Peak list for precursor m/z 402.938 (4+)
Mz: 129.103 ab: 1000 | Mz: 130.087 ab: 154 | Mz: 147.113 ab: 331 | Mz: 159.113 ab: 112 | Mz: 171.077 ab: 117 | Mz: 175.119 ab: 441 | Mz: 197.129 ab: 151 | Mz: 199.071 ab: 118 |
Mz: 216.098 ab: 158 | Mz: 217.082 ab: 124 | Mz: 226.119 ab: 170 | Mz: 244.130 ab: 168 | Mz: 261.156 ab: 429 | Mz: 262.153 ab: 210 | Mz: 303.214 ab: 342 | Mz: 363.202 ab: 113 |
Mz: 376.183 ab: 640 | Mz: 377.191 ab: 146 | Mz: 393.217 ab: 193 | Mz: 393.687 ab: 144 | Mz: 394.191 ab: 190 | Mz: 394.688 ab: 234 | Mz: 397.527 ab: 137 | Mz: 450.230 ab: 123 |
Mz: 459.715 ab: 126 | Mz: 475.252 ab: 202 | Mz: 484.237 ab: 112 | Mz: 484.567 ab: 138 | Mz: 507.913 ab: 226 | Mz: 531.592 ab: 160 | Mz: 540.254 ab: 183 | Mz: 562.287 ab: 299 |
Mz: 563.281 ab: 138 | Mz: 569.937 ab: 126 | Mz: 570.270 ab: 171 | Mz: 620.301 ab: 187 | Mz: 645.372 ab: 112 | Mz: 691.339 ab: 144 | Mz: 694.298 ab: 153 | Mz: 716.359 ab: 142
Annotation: 129.103 (y1-18) | 130.087 (y1-17) | 147.113 (y1) | 226.119 (b2-18) | 244.130 (b2) | 261.156 (y2) | 376.183 (y3) | 459.715 (b8(2+)) | 475.252 (y4) | 562.287 (y5) | 716.359 (b6)
Candidates:
1. KDTNEKN(deam)SESVDNK: 60%
2. KDTN(deam)EKNSESVDNK: 35%
Positional isomers that this scan does not fully resolve.
From protein: 5'-3' exoribonuclease 1 (XRN1, P22147)
Location: 1293-1306
Taxon: Saccharomyces cerevisiae
Observed mass: 1607.723 Da

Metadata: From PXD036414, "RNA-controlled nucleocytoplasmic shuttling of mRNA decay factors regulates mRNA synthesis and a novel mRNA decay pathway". The material is from Saccharomyces cerevisiae. Experimental condition: treatment: anti-FLAG pull-down (bait Xrn1-FLAG); extract: SDS-PAGE in-gel tryptic digest. The digest was prepared with trypsin. MS instrument: Q Exactive | fragmentation: HCD.